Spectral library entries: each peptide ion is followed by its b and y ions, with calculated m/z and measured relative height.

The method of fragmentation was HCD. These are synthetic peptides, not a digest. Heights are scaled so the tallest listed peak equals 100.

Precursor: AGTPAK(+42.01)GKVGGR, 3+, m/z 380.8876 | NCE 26
129.0659 2 b2
230.1135 6 b3
287.1770 2 y6²⁺
289.1619 9 y3
372.2298 12 y7²⁺
388.2303 8 y4
407.7483 22 y8²⁺
455.2613 3 b10²⁺
456.2747 100 y9²⁺
506.7986 5 y10²⁺
516.3253 1 y5
535.3093 4 y11²⁺
573.3467 12 y6
743.4523 6 y7
814.4894 5 y8

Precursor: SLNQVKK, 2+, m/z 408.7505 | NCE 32
147.1128 28 y1
201.1234 26 b2
275.2078 28 y2
308.6925 6 y5²⁺
315.1663 4 b3
365.2345 10 y6²⁺
374.2762 18 y3
443.2249 6 b4
502.3347 10 y4
542.2933 3 b5
616.3777 100 y5
729.4617 6 y6

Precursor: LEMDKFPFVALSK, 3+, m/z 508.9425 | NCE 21
234.1448 2 y2
243.1339 34 b2
259.1708 2 y5²⁺
347.2289 2 y3
374.1744 1 b3
381.2314 14 y7²⁺
382.6860 2 b6²⁺
418.2660 8 y4
431.2124 4 b7²⁺
454.7657 2 y8²⁺
504.7466 3 b8²⁺
517.3344 9 y5
518.8131 3 y9²⁺
554.2808 2 b9²⁺
576.3266 8 y10²⁺
617.2963 2 b5
641.8469 100 y11²⁺
664.4028 5 y6
706.3682 30 y12²⁺
761.4556 11 y7
764.3647 5 b6
908.5240 3 y8
1008.4859 2 b8

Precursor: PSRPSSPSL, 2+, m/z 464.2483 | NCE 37
132.1019 28 y1
185.0921 40 b2
219.1339 20 y2
263.1426 3 b5²⁺
306.6586 28 b6²⁺
316.1867 36 y3
341.1932 52 b3
355.1850 9 b7²⁺
398.7010 4 b8²⁺
403.2187 5 y4
438.2459 5 b4
525.2780 21 b5
587.3035 13 y6
612.3100 100 b6
743.4046 9 y7
796.3948 23 b8
830.4366 67 y8

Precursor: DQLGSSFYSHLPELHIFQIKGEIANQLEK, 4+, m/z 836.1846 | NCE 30
147.1128 9 y1
244.0928 100 b2
276.1554 2 y2
357.1768 7 b3
389.2395 2 y3
414.1983 2 b4
517.2980 2 y4
565.3142 2 y10²⁺
631.3409 2 y5
702.3781 6 y6
703.0564 2 y18³⁺
759.4197 9 y13²⁺
786.4374 2 y20³⁺
815.4622 10 y7
869.8025 6 y22³⁺
884.4912 7 y15²⁺
904.4658 2 b24³⁺
918.8253 5 y23³⁺
942.4801 2 b25³⁺
947.8360 7 y24³⁺
976.8467 11 y25³⁺
995.8538 59 y26³⁺
1001.5262 27 y9
1033.5485 41 y27³⁺
1050.5129 2 b18²⁺
1054.0809 38 y18²⁺
1110.6229 10 y19²⁺
1129.6212 14 y10
1179.1525 7 y20²⁺
1222.6685 6 y21²⁺
1242.7052 5 y11
1304.2001 5 y22²⁺

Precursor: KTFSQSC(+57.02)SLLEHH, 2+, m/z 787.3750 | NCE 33
156.0768 100 y1
230.1499 7 b2
293.1357 25 y2
377.2183 3 b3
422.1783 12 y3
464.2504 2 b4
535.2623 9 y4
592.3090 3 b5
599.2695 3 y10²⁺
648.3464 3 y5
672.8037 2 y11²⁺
709.8403 4 b12²⁺
723.3275 2 y12²⁺
735.3784 6 y6
839.3716 1 b7
895.4091 7 y7
926.4036 4 b8
982.4411 14 y8
1039.4877 5 b9
1110.4996 2 y9
1152.5718 4 b10
1197.5317 10 y10
1281.6144 8 b11
1344.6001 6 y11
1418.6732 6 b12
1445.6478 3 y12

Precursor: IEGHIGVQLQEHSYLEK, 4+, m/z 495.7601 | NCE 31
147.1128 49 y1
243.1339 19 b2
276.1554 20 y2
304.1635 5 b6²⁺
388.7005 15 y6²⁺
389.2395 13 y3
417.7271 7 b8²⁺
437.2143 38 b4
453.2218 3 y7²⁺
476.9125 2 b13³⁺
517.2511 6 y8²⁺
550.2984 6 b5
552.3028 10 y4
560.9617 46 y14³⁺
573.7931 25 y9²⁺
579.9688 33 y15³⁺
607.3198 13 b6
611.9758 3 b16³⁺
622.9830 84 y16³⁺
637.8224 20 y10²⁺
639.3348 36 y5
671.3491 5 b12²⁺
687.3566 12 y11²⁺
706.3882 11 b7
714.8651 5 b13²⁺
715.8674 100 y12²⁺
772.4094 56 y13²⁺
776.3937 34 y6
796.3968 14 b14²⁺
834.4468 15 b8
840.9388 2 y14²⁺
852.9388 3 b15²⁺
905.4363 41 y7
1033.4949 26 y8
1146.5790 19 y9
1274.6376 5 y10

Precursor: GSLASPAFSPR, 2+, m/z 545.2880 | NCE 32
145.0608 2 b2
175.1190 2 y1
258.1448 15 b3
272.1717 6 y2
329.1819 9 b4
337.6847 20 y6²⁺
359.2037 8 y3
381.2007 7 y7²⁺
416.2140 6 b5
506.2722 8 y4
577.3093 9 y5
674.3621 100 y6
731.3723 2 b8
761.3940 60 y7
832.4312 35 y8
945.5153 2 y9

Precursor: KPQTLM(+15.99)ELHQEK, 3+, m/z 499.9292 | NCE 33
147.1128 32 y1
226.1550 23 b2
271.1401 24 y4²⁺
276.1554 12 y2
284.6763 4 b5²⁺
327.6821 33 y5²⁺
354.2136 9 b3
358.1940 10 b6²⁺
392.2034 3 y6²⁺
404.2140 29 y3
422.7153 6 b7²⁺
455.2613 27 b4
465.7211 14 y7²⁺
479.2573 17 b8²⁺
522.2631 4 y8²⁺
541.2729 100 y4
547.7868 14 b9²⁺
568.3453 40 b5
572.7870 13 y9²⁺
611.8161 12 b10²⁺
636.8163 9 y10²⁺
654.3569 40 y5
676.3373 29 b11²⁺
685.3427 89 y11²⁺
783.3995 26 y6
844.4233 27 b7
930.4349 13 y7
957.5074 12 b8
1043.5190 6 y8
1144.5667 15 y9
1272.6252 3 y10

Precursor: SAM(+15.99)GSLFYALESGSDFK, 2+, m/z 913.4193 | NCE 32
147.1128 9 y1
159.0764 4 b2
294.1812 28 y2
306.1118 14 b3
363.1333 11 b4
409.2082 10 y3
450.1653 17 b5
477.2324 4 y9²⁺
496.2402 10 y4
553.2617 30 y5
563.2494 11 b6
640.2937 72 y6
710.3178 12 b7
769.3363 51 y7
873.3811 3 b8
882.4203 58 y8
953.4575 95 y9
1116.5208 100 y10
1263.5892 95 y11
1376.6732 32 y12
1463.7053 9 y13
1520.7268 26 y14

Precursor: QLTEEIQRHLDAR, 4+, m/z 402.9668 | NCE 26
175.1190 8 y1
237.6372 6 y4²⁺
242.1499 3 b2
246.1561 39 y2
336.8614 14 y8³⁺
361.1830 16 y3
379.8756 14 y9³⁺
384.2172 6 y6²⁺
416.8947 29 b10³⁺
422.8898 20 y10³⁺
448.2465 31 y7²⁺
456.5724 100 y11³⁺
474.2671 8 y4
494.2671 7 y12³⁺
499.7669 1 b8²⁺
504.7885 18 y8²⁺
569.3098 36 y9²⁺
611.3260 1 y5
624.8384 5 b10²⁺
633.8311 19 y10²⁺
684.3549 10 y11²⁺

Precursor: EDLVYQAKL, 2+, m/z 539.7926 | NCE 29
132.1019 5 y1
245.0768 29 b2
260.1969 17 y2
311.6816 1 y5²⁺
331.2340 21 y3
358.1609 21 b3
361.2158 2 y6²⁺
457.2293 4 b4
459.2926 16 y4
474.2453 2 b8²⁺
622.3559 100 y5
721.4243 35 y6
834.5084 16 y7
949.5353 4 y8